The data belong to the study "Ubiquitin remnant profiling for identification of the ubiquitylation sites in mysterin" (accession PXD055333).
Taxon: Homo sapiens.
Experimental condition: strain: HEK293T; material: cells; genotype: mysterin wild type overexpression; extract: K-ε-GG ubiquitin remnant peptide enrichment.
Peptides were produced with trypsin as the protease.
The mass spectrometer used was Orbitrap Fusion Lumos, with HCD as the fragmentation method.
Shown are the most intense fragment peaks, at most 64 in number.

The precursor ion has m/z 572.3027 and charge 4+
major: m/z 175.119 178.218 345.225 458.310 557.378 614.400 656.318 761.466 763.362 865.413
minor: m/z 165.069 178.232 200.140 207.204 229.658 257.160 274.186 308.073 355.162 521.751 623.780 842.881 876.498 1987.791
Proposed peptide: M(ox)C(cam)GNVK(gg)HLIQVDFGVLAVR
Match probability: 0.99
Other possibilities: none found
Monoisotopic mass: 2285.1773 Da
Precursor error: +1.9 ppm
Share of listed intensity explained: 73%
Backbone bonds with an ion: 10 of 18
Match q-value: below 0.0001
Source protein: E3 ubiquitin-protein ligase RNF213 (RNF213, Q63HN8)
Protein's organism: Homo sapiens
Measured neutral mass: 2285.182 Da
Residues whose order the peaks leave open: M1-C2, G3-Q10
What each peak is: 458.310 is y4 | 345.225 is y3 | 614.400 is y6 | 557.378 is y5 | 761.466 is y7 | 656.318 is b10(2+) | 175.119 is y1 | 865.413 is b14(2+) | 763.362 is b12(2+) | 876.498 is y8 | 308.073 is b2 | 229.658 is y4(2+) | 274.186 is y2 | 257.160 is y2-NH3